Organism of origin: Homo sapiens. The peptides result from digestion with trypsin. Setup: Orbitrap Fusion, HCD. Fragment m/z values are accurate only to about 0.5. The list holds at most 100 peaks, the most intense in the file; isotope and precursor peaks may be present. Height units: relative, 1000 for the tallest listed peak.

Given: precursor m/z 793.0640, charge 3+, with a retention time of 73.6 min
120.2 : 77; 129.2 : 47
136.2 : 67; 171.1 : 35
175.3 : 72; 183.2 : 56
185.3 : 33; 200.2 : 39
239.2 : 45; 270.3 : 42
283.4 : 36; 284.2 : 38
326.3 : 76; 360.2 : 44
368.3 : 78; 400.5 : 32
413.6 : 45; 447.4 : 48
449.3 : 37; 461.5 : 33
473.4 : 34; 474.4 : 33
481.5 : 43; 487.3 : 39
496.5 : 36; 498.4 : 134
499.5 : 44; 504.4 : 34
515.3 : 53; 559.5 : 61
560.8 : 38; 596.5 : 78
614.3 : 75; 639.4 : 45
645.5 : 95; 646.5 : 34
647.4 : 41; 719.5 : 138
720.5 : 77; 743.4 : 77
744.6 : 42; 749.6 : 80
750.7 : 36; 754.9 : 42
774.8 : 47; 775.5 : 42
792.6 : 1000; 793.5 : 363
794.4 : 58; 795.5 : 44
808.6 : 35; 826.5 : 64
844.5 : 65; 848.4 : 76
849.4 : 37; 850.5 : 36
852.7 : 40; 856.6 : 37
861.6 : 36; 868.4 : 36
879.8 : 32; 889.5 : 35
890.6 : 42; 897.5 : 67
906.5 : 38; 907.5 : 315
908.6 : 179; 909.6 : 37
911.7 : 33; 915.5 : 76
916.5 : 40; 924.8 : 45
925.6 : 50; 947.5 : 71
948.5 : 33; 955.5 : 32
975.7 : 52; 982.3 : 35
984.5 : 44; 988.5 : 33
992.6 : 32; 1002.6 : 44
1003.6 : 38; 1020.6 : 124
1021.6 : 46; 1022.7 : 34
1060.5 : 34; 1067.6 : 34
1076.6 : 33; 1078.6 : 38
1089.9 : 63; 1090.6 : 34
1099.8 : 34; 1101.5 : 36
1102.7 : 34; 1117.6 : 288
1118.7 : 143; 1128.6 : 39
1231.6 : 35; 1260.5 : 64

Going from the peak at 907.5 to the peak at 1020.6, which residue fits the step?
Measured gap 113.1 versus residue mass 113.1: a match to leucine or isoleucine (L/I).

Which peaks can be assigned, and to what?
ion	m/z
y1	175.3
y4	498.4
y5	645.5
y7	907.5
y8	1020.6
y9	1117.6
y9++	559.5
b2	239.2
b3	368.3
b4	515.3
b5	614.3
b6	743.4
b7	844.5
b8	915.5
b12	1260.5
y2-H2O	270.3
y7-H2O	889.5
y7-NH3	890.6
b7-H2O	826.5
b8-H2O	897.5
b9-H2O	984.5
b11-H2O	1128.6
a4	487.3
F immonium	120.2
y4 isotope	499.5
y5 isotope	646.5
b6 isotope	744.6
y7 isotope	908.6
b8 isotope	916.5
y8 isotope	1021.6
y9 isotope	1118.7

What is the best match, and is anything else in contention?
THEFVETASSGNPLDFFPILR
Chance of being right: 99%
Other contenders: none

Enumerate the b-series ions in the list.
b2, b3, b4, b5, b6, b7, b8 and b12.